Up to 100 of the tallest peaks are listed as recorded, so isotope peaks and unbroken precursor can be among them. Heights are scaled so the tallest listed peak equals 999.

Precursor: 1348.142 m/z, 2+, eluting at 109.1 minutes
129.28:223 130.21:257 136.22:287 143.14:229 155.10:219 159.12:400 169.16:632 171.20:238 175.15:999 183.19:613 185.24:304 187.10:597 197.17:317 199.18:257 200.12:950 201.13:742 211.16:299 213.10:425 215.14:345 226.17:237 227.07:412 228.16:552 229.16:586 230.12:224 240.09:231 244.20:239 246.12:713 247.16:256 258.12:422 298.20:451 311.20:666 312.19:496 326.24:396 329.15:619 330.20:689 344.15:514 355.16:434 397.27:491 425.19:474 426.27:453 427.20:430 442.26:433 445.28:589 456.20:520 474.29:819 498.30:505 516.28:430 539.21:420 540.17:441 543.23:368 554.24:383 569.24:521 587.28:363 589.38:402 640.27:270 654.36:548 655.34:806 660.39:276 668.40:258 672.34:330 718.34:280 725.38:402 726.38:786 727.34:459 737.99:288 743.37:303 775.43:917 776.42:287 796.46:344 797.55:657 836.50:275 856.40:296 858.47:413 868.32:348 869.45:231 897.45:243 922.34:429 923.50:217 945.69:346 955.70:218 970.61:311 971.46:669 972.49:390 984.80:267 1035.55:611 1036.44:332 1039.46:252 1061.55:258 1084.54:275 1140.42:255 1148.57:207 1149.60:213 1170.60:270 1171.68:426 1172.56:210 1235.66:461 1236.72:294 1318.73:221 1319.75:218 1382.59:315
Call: QVTLDDAAAADELFSILM[+15.9949]GEDVEAR
Estimated probability: 0.99
Mods: oxidation on M18
Monoisotopic mass: 2694.2694 Da
Backbone bonds with an ion: 16 of 24
Protein match: DNA gyrase subunit B (gyrB, A0QNE0)
Organism: Mycolicibacterium smegmatis
Order not fixed by the main ion series: Q1-V2, A8-L13, V22-E23
Labelled peaks: [(175.15, "y1"), (246.12, "y2"), (474.29, "y4"), (589.38, "y5"), (718.34, "y6"), (775.43, "y7"), (922.34, "y8"), (1035.55, "y9"), (1148.57, "y10"), (1235.66, "y11"), (1382.59, "y12"), (228.16, "b2"), (329.15, "b3"), (442.26, "b4"), (672.34, "b6"), (743.37, "b7"), (211.16, "b2-NH3"), (311.20, "b3-H2O"), (539.21, "b5-H2O"), (654.36, "b6-H2O"), (655.34, "b6-NH3"), (725.38, "b7-H2O"), (726.38, "b7-NH3"), (796.46, "b8-H2O"), (200.12, "a2"), (727.34, "b7-NH3 isotope"), (776.42, "y7 isotope"), (923.50, "y8 isotope"), (1036.44, "y9 isotope"), (1236.72, "y11 isotope")]

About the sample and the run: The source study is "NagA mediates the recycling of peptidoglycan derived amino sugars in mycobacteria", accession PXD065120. Sample: Mycolicibacterium smegmatis. Cells grown in 7H9 to OD600 0.8, lysed by lysozyme, bead-beating and sonication; proteins run briefly on SDS-PAGE, in-gel trypsin digestion; nanoLC on Orbitrap Fusion, HCD, label-free. The sample: material: whole cells; medium: Middlebrook 7H9; time: mid-exponential phase (OD600 0.8); genotype: wild type. Digestion enzyme: trypsin. MS used: Orbitrap Fusion. Low-resolution MS/MS; allow 0.5 m/z on fragment masses.